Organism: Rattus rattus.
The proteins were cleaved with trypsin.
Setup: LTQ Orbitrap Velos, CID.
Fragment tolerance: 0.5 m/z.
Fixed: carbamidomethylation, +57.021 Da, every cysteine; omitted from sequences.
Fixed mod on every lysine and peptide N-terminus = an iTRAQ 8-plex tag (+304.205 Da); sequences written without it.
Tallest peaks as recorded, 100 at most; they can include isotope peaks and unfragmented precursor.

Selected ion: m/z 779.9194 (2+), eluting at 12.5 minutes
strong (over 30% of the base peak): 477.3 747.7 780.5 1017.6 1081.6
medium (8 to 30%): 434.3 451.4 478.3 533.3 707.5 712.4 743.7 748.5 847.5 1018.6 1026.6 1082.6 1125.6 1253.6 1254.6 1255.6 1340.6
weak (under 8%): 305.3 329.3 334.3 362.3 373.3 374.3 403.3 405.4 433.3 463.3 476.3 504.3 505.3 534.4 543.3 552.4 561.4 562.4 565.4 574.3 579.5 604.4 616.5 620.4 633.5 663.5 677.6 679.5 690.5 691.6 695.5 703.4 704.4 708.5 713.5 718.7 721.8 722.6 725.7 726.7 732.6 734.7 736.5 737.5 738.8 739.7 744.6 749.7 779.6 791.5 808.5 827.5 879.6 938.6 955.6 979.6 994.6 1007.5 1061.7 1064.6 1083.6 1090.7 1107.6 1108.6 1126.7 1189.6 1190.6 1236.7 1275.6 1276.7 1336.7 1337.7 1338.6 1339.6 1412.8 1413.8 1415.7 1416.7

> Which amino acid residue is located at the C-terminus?
K, lysine.

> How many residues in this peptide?
It contains 8 residues.

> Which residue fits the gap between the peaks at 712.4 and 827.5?
The interval measures 115.1 and matches aspartate (D), residue mass 115.0.

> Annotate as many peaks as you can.
* 451.4 = y(1) +K
* 552.4 = y(2) +T
* 712.4 = y(3) +C
* 827.5 = y(4) +D
* 955.6 = y(5) +Q
* 1026.6 = y(6) +A
* 1125.6 = y(7) +V
* 434.3 = b(1) +E
* 533.3 = b(2) +V
* 604.4 = b(3) +A
* 732.6 = b(4) +Q
* 847.5 = b(5) +D
* 1007.5 = b(6) +C
* 695.5 = y(3)-NH3
* 1107.6 = y(7)-H2O
* 1090.7 = b(7)-H2O
* 505.3 = a(2)
* 713.5 = y(3) M+1
* 1126.7 = y(7) M+1

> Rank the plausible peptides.
EVAQDCTK
Estimated confidence: 99%

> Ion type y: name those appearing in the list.
y1, y2, y3, y4, y5, y6 and y7.

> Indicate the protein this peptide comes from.
Mitochondrial import receptor subunit TOM70 (Tomm70, Q75Q39, Rattus norvegicus), residues 173 to 180; the same sequence is also encoded elsewhere (other genes: 1).

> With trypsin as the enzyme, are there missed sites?
Zero missed sites.

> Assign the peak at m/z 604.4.
The ion observed at m/z 604.4 is b(3). It represents the first 3 residues (EVA), charge 1+.